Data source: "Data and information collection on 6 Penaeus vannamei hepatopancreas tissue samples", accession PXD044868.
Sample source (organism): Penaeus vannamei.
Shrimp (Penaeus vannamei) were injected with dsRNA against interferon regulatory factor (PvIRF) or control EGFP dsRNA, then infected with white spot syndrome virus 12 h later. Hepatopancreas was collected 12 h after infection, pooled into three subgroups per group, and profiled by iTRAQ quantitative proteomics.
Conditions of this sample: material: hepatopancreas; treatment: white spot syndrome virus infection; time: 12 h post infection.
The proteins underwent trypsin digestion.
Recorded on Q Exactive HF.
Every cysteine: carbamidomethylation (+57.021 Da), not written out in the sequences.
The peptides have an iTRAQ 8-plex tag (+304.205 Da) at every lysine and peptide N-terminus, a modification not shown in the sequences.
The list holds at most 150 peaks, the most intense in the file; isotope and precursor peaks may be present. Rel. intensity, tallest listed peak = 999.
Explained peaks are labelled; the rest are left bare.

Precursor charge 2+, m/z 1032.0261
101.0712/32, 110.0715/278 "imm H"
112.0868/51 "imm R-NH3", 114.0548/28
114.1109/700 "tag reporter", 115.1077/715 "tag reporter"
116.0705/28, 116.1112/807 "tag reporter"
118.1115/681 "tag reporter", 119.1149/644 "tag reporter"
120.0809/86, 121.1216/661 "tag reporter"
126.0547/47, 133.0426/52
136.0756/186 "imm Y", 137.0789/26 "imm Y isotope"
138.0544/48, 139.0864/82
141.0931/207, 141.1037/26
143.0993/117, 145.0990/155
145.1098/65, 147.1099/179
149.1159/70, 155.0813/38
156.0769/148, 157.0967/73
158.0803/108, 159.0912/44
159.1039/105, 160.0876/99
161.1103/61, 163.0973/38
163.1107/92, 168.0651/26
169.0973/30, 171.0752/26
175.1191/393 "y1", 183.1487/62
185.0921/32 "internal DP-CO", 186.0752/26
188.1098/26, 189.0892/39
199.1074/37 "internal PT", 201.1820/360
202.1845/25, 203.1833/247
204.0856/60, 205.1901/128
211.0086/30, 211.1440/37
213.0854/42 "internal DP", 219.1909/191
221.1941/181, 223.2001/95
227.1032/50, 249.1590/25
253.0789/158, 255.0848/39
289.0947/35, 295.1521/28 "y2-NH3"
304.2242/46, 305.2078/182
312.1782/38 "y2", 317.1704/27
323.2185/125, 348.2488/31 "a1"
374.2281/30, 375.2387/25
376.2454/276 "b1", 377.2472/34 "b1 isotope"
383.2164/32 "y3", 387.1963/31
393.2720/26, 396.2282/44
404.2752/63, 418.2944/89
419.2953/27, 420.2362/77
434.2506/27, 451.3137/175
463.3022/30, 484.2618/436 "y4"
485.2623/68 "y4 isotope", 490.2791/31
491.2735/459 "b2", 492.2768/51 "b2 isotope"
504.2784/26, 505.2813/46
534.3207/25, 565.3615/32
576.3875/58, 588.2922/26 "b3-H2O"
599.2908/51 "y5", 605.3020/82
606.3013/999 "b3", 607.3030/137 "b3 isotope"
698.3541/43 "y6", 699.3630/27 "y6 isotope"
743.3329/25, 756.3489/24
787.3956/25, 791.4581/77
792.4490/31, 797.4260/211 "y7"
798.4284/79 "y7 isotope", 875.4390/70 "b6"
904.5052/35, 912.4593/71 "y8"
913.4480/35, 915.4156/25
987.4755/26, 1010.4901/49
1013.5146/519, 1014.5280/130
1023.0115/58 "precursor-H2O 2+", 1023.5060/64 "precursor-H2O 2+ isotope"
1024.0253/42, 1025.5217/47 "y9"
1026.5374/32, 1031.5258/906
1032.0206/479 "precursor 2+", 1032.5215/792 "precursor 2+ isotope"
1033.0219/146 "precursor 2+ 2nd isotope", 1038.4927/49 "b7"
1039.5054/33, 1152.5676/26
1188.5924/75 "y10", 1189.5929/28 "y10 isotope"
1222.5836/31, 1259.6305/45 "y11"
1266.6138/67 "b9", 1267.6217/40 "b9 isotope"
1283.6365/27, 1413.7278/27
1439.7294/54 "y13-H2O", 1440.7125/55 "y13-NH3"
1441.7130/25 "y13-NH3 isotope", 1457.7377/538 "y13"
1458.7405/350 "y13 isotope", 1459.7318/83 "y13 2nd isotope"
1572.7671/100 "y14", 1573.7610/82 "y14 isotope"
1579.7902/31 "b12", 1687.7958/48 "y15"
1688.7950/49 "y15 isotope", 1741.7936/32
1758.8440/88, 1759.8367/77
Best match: ADDPTAYIDVVDTAHR
Match probability: 99%
Mods: only the fixed ones
Molecular formula: C82[13C]7H139N24[15N]O31
Theoretical neutral mass: 2062.0274 Da
Explained intensity: 61%
Precursor neutral mass: 2062.038 Da